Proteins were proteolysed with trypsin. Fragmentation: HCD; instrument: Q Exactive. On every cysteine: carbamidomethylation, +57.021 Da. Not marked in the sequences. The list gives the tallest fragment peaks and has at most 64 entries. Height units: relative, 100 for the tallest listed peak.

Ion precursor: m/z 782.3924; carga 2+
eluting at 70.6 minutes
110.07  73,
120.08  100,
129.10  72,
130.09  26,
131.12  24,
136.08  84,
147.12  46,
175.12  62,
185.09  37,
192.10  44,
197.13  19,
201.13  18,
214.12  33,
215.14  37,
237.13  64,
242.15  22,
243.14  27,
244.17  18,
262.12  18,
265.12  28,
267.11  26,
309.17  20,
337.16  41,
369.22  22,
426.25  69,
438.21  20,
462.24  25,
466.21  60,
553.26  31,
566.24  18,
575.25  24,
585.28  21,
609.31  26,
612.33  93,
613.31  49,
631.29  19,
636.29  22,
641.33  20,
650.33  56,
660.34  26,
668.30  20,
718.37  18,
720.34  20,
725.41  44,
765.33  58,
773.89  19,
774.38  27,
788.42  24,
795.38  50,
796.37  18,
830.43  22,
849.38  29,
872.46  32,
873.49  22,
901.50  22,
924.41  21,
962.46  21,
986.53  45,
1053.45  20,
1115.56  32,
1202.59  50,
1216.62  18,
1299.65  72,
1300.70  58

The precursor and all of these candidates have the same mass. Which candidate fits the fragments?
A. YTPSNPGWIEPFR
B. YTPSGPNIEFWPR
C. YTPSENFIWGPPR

Candidate C, YTPSENFIWGPPR. b and y ions with a match: 6 for A, 6 for B and 12 for C.

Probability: 0.99
Peak identities:
y1 175.12
y3 369.22
y4 426.25
y5 612.33
y6 725.41
y7 872.46
y8 986.53
y9 1115.56
y10 1202.59
y11 1299.65
y11^2 650.33
b2 265.12
y11-H2O^2 641.33
a2 237.13
immonium F 120.08
immonium Y 136.08